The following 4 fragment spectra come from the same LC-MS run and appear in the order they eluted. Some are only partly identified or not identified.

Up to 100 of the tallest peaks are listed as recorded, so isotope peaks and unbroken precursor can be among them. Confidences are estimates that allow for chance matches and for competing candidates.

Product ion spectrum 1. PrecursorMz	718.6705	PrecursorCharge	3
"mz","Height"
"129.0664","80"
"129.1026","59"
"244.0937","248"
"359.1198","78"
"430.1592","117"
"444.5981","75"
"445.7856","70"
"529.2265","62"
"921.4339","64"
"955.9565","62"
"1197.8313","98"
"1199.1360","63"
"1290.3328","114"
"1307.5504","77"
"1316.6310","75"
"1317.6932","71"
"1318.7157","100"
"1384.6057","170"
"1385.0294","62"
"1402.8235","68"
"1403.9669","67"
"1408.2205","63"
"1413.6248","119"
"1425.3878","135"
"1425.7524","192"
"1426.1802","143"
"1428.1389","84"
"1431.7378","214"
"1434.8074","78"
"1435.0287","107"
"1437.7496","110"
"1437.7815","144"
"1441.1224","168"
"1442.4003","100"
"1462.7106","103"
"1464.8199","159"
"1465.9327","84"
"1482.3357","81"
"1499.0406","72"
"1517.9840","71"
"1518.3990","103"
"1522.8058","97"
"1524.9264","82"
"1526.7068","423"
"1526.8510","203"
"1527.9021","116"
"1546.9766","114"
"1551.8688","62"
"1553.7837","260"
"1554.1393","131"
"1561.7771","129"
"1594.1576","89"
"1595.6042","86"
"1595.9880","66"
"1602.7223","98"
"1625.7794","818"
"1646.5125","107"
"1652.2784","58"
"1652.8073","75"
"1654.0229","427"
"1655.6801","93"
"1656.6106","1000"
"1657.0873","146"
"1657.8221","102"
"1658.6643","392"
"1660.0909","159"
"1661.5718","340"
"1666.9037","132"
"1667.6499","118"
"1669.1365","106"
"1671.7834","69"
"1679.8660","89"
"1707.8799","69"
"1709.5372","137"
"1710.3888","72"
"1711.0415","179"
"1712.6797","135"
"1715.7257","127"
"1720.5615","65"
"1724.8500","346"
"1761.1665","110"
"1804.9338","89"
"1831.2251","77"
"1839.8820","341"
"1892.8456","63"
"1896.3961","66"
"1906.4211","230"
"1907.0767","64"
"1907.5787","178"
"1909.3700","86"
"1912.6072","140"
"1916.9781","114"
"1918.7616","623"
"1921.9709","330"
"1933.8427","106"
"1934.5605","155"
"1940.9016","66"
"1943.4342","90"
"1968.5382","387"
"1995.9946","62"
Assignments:
- 129.0664: b2
- 244.0937: b3
- 430.1592: b5
- 529.2265: b6
- 955.9565: y19++
- 1413.6248: y14
- 1526.7068: y15
- 1625.7794: y16
- 1724.8500: y17
- 1839.8820: y18
First choice: AGDADVVIEARSGPQAH(ox)EGAGM
Reliability: 50%
Could also be: AGDADVVIEARSGPQAHEGAGM(ox) (25%); AGDADVVIEARSGP(ox)QAHEGAGM (10%)
The fragments leave the site open.

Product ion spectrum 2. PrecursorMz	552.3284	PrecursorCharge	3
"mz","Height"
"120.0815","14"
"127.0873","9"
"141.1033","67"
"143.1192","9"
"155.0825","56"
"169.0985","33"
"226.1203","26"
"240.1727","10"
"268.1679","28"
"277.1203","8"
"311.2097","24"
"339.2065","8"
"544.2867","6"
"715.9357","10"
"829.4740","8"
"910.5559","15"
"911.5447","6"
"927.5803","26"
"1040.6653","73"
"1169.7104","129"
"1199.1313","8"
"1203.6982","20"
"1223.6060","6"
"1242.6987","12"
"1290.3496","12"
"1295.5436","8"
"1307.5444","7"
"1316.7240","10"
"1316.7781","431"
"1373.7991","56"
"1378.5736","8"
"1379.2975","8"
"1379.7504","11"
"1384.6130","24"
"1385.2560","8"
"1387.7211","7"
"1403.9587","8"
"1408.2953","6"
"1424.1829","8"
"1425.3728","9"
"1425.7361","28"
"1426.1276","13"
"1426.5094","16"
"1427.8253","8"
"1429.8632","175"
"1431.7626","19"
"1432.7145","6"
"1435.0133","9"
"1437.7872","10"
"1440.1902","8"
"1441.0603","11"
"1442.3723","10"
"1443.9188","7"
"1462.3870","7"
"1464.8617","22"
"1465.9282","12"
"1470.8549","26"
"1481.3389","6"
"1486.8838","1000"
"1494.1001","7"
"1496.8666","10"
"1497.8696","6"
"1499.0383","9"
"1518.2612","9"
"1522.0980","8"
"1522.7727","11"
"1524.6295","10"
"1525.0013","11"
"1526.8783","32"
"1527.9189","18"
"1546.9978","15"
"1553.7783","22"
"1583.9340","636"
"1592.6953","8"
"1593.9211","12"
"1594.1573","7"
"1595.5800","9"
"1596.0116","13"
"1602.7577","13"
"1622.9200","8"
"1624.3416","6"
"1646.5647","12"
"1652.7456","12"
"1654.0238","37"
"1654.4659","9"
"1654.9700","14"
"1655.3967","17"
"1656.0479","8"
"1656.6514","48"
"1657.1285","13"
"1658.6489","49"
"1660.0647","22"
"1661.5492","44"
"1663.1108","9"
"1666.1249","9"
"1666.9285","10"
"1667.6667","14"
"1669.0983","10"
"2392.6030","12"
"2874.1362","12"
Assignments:
- 120.0815: immonium F
- 127.0873: int(PG-CO)
- 141.1033: a2
- 155.0825: int(PG)
- 169.0985: b2
- 226.1203: b3
- 268.1679: int(PGL)
- 277.1203: int(FE)
- 311.2097: a4
- 339.2065: b4
- 910.5559: y8-NH3
- 927.5803: y8
- 1040.6653: y9
- 1169.7104: y10
- 1316.7781: y11
- 1429.8632: y12
- 1486.8838: y13
- 1583.9340: y14
- 1654.9700: prec
First choice: APGLFELPSRSVRLI
Reliability: 99%
Precursor error: +4.1 ppm
Matched intensity: 72%

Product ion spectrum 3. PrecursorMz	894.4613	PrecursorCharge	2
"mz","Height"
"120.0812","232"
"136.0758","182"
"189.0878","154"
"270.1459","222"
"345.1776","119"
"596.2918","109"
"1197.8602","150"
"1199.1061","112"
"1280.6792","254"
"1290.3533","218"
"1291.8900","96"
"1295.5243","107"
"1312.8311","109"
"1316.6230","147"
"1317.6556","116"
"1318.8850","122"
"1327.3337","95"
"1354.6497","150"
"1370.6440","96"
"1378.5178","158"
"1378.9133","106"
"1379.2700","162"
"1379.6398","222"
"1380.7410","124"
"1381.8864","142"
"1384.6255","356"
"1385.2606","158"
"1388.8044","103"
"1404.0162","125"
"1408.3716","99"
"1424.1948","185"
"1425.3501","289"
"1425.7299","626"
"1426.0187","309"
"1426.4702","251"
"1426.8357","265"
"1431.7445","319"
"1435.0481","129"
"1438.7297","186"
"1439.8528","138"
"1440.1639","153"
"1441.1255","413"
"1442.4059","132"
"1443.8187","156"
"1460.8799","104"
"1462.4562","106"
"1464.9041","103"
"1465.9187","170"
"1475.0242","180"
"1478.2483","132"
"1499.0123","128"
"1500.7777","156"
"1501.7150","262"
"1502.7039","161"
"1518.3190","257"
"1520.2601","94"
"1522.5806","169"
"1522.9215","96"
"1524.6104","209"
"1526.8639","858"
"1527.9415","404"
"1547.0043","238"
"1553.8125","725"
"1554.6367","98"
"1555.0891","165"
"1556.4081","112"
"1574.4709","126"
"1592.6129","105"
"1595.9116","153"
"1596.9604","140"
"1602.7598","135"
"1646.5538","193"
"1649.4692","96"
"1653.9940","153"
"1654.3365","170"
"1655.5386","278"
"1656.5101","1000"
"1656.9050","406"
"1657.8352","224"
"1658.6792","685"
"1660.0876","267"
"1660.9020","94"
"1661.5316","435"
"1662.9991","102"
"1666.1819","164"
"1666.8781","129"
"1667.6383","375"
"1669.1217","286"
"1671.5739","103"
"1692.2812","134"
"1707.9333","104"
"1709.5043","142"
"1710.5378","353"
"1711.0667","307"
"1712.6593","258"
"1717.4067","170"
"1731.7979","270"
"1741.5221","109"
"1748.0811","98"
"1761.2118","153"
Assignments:
- 120.0812: immonium F
- 136.0758: immonium Y
- 189.0878: b2
- 270.1459: b3-H2O
- 345.1776: b4
- 596.2918: b11++
- 1280.6792: y11
- 1354.6497: b12
- 1425.7299: y12-H2O
- 1500.7777: y13
- 1501.7150: b13
First choice: STVGYNLDARNYFVGL-(amid)
Reliability: 90%
Precursor error: +4.4 ppm
Matched intensity: 12%

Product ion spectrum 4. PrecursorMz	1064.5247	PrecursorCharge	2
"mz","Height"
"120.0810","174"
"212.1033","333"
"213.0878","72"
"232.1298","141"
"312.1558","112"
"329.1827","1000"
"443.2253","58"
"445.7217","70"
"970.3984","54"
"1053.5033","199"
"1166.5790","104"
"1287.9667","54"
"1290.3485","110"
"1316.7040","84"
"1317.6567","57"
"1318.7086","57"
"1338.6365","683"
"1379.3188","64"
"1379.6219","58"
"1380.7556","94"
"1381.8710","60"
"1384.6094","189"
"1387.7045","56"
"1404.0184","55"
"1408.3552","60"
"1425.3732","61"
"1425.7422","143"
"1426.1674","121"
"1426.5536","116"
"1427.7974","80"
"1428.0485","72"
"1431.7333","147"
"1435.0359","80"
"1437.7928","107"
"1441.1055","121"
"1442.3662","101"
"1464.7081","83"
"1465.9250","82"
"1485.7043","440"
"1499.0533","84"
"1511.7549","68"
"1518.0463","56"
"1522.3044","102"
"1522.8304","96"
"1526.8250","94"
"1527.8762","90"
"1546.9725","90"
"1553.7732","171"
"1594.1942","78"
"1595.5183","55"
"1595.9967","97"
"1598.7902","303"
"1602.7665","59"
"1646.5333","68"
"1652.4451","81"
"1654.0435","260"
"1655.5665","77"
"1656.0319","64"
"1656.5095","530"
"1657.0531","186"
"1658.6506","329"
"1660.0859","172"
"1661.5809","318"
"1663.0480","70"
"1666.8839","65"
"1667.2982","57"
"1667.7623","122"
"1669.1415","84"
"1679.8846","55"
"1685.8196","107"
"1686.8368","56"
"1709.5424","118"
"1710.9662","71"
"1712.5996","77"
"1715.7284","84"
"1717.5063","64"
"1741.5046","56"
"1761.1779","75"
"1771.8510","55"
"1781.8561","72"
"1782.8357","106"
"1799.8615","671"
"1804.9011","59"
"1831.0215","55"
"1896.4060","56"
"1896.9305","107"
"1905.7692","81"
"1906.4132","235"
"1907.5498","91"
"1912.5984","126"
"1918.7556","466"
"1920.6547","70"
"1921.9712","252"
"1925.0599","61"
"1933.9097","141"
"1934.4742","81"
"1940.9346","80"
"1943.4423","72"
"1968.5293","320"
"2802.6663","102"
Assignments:
- 120.0810: immonium F
- 232.1298: y2
- 312.1558: y3-NH3
- 329.1827: y3
- 443.2253: y4
- 1053.5033: b10
- 1166.5790: b11
- 1338.6365: b13
- 1485.7043: b14
- 1598.7902: b15
- 1685.8196: b16
- 1686.8368: b16 isotope
- 1781.8561: b17-H2O
- 1782.8357: b17-NH3
- 1799.8615: b17
- 1896.9305: b18
First choice: ALLAGPHDYDLGDFISNPNV
Reliability: 90%
Precursor error: +3.6 ppm
Matched intensity: 31%

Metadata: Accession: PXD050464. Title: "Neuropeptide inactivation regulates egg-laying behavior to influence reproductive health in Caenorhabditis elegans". The sample analysed here came from Caenorhabditis elegans. Experimental condition: material: whole worms (adult hermaphrodites); time: day 2 adult; extract: acidified methanol, hexane delipidated, size-exclusion >700 Da, C18 desalted (endogenous peptides). The spectra come from peptides that were not subjected to protease digestion. Instrument for these spectra: Q Exactive.